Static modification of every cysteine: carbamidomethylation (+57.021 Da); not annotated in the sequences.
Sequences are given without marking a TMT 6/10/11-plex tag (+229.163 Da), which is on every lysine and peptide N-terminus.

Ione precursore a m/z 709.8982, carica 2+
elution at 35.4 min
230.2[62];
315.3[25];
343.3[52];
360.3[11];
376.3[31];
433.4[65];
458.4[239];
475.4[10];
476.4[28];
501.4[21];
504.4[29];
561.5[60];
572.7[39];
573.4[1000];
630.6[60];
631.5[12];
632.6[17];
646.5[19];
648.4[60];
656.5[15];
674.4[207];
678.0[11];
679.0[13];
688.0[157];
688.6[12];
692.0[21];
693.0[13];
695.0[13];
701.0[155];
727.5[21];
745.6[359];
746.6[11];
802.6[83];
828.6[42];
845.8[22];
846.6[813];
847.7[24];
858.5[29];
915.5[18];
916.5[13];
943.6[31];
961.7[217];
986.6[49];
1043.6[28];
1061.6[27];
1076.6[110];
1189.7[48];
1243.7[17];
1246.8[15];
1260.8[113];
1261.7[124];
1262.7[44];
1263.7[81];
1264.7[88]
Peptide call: LDDTPSGAGK
Est. probability: 0.99
Alternative assignments: none
PTMs: only the fixed ones; Chemical formula: C55[13C]8H105N13[15N]2O21; Precursor mass error: -0.0 ppm; Explained intensity: 77%; Cleavages seen: 9 of 9; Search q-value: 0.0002; Protein's organism: Homo sapiens; Measured neutral mass: 1417.782 Da; Residues whose order the peaks leave open: none
Labelled peaks: 376.3 -> y1 +K | 433.4 -> y2 +G | 504.4 -> y3 +A | 561.5 -> y4 +G | 648.4 -> y5 +S | 745.6 -> y6 +P | 846.6 -> y7 +T | 961.7 -> y8 +D | 1076.6 -> y9 +D | 343.3 -> b1 +L | 458.4 -> b2 +D | 573.4 -> b3 +D | 674.4 -> b4 +T | 858.5 -> b6 +PS | 915.5 -> b7 +G | 986.6 -> b8 +A | 1043.6 -> b9 +G | 630.6 -> y5-H2O | 727.5 -> y6-H2O | 828.6 -> y7-H2O | 943.6 -> y8-H2O | 656.5 -> b4-H2O | 315.3 -> a1 | 701.0 -> precursor-H2O(2+) | 746.6 -> y6 isotope | 847.7 -> y7 isotope | 916.5 -> b7 isotope

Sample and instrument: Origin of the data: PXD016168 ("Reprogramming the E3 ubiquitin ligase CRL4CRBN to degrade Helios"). Derived from Homo sapiens. Recorded for this sample: run type: fraction series; strain: Jurkat; material: cells; health: T-cell acute lymphoblastic leukemia cell line; time: 4 hours; tmt channels: vehicle (DMSO) x3, ALV1 1 µM, ALV2 1 µM; fraction: 15. Digestion enzyme: trypsin. Spectra were recorded on Orbitrap Fusion Lumos using CID fragmentation. Fragment tolerance: 0.5 m/z.